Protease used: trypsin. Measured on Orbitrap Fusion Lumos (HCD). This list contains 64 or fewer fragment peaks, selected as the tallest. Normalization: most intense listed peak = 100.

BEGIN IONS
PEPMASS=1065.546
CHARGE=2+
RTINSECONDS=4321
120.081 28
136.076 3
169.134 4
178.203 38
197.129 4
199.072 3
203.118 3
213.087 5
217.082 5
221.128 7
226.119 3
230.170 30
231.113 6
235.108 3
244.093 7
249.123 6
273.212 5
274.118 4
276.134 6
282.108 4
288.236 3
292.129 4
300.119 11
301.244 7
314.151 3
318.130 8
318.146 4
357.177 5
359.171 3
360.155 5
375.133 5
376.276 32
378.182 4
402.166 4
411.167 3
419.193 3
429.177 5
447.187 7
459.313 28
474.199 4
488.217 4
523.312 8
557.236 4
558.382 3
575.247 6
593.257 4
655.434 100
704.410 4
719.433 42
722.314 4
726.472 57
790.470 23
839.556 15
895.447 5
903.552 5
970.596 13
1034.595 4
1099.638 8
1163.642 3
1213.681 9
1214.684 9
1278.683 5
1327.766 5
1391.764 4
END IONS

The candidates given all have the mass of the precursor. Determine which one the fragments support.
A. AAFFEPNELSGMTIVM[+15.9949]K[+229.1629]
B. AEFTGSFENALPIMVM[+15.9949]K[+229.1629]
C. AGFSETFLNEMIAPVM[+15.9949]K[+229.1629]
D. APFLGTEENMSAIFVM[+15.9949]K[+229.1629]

Select C (AGFSETFLNEMIAPVM[+15.9949]K[+229.1629]). b and y ions with a match: 2 for A, 3 for B, 9 for C and 2 for D.

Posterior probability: 0.99
Fragment matches:
  655.434 y4-CH4SO
  726.472 y5-CH4SO
  719.433 y4
  376.276 y1
  230.170 tag ion
  459.313 y2-CH4SO
  120.081 Imm-F
  790.470 y5
  839.556 y6-CH4SO
  970.596 y7-CH4SO
  300.119 int(SET-H2O)
  1214.684 y9-CH4SO M+1
  1213.681 y9-CH4SO
  318.130 int(SET)
  523.312 y2
  1099.638 y8-CH4SO
  575.247 b6-H2O
  276.134 b3
  903.552 y6
  357.177 int(LNE)
  375.133 int(NEM)
  1034.595 y7
  292.129 int(GFS)
  488.217 int(LNEM)
  474.199 b5-H2O
  593.257 b6
  274.118 int(GFS-H2O)
  722.314 b7-H2O
  1163.642 y8
  558.382 y3-CH4SO